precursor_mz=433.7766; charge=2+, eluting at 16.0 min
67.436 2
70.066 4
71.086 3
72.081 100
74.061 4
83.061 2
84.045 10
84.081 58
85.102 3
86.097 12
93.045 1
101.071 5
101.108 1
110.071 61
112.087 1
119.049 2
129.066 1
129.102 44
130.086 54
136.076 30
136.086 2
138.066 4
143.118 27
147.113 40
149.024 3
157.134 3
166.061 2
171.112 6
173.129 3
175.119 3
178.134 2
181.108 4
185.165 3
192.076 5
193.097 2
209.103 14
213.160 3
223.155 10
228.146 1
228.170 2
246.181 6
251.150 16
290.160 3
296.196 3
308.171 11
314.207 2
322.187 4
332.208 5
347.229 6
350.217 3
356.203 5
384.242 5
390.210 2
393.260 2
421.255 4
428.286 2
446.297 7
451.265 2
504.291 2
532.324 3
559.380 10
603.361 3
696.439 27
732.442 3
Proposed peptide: VAHLVTVK, probability 0.99
Modified residues: none
Elemental formula: C40H71N11O10
Mass error: +0.1 ppm
Matched intensity: 83%
Cleavages seen: 7 of 7
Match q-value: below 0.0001
Taxon: Priestia megaterium
Observed mass: 865.539 Da
Stretches of unproven order: none
Annotated peaks: immonium V at 72.081; immonium T at 74.061; immonium K-NH3 at 84.081; immonium L/I at 86.097; immonium K at 101.108; immonium H at 110.071; y1-H2O at 129.102; y1-NH3 at 130.086; a2 at 143.118; y1 at 147.113; b2 at 171.112; internal AH-CO at 181.108; internal LV-CO at 185.165; internal AH at 209.103; internal LV at 213.160; internal HL-CO at 223.155; y2-H2O at 228.170; y2 at 246.181; internal HL at 251.150; b3-H2O at 290.160; internal LVT-H2O at 296.196; b3 at 308.171; internal LVT at 314.207; internal AHL at 322.187; y3 at 347.229; internal HLV at 350.217; y7²⁺ at 384.242; a4 at 393.260; b4 at 421.255; y4-H2O at 428.286; y4 at 446.297; internal HLVT at 451.265; y5 at 559.380; b6-H2O at 603.361; y6 at 696.439

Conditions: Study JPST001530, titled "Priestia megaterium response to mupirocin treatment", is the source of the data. Source organism: Priestia megaterium NBRC 15308 = ATCC 14581. The sample: strain: NBRC 15308 (ATCC 14581). Proteins were proteolysed with trypsin. The spectra were recorded on Q Exactive.